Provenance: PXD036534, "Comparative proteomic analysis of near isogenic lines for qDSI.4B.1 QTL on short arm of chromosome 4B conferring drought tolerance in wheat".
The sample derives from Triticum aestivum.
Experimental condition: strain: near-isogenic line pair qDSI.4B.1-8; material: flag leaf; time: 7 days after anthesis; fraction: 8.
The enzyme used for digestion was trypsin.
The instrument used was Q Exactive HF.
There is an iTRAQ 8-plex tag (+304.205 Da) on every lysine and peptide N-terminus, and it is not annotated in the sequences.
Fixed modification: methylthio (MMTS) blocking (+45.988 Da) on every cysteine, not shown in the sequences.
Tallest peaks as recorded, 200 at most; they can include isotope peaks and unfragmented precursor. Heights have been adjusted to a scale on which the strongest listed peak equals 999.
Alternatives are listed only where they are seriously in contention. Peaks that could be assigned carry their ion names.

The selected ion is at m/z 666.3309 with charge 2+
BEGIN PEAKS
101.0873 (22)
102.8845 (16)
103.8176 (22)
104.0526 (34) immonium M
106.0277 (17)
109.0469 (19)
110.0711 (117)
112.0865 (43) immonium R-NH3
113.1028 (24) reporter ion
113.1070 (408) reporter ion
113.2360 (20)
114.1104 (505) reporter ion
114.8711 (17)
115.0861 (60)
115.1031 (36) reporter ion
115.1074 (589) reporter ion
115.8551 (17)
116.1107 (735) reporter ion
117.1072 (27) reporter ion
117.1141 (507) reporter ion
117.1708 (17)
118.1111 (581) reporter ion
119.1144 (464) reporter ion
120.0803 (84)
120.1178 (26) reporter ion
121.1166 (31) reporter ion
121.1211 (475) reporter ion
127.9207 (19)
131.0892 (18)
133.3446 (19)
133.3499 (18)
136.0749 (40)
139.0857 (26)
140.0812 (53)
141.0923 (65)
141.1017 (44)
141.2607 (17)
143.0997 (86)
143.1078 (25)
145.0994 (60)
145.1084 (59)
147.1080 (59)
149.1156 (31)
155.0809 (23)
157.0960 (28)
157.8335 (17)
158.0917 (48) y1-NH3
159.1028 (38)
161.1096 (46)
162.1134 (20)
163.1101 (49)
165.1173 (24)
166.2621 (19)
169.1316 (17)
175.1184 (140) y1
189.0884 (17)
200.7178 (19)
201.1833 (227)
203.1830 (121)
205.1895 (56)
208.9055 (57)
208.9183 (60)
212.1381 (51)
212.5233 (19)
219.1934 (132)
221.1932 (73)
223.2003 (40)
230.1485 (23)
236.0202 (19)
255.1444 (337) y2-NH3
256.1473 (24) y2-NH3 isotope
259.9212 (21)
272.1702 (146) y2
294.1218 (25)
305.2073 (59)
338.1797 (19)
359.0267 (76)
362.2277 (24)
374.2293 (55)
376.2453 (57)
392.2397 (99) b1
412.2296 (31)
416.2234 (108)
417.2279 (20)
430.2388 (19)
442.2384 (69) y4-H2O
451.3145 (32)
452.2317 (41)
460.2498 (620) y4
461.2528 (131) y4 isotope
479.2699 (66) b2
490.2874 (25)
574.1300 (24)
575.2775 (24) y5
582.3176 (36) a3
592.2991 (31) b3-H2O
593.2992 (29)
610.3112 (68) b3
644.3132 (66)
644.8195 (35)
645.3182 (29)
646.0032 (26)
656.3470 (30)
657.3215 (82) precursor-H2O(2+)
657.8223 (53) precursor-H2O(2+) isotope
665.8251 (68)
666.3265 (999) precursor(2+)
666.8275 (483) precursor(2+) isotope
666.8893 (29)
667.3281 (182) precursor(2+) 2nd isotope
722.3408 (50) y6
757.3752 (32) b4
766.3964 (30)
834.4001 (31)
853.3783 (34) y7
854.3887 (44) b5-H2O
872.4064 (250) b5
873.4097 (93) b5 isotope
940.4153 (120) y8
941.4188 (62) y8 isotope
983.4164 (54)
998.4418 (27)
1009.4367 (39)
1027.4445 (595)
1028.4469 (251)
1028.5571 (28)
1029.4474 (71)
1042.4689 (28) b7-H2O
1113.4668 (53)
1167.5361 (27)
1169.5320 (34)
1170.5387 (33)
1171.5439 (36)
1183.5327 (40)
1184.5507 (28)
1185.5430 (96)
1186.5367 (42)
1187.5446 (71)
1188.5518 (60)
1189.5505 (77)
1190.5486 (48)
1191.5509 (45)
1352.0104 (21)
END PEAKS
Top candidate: SSMFDSTPR - very high
Mods: only the fixed ones
Precursor mass error: -1.6 ppm
Explained intensity: 64%
Bonds covered: 7 of 8
Measured neutral mass: 1330.647 Da
Stretches of unproven order: S6-T7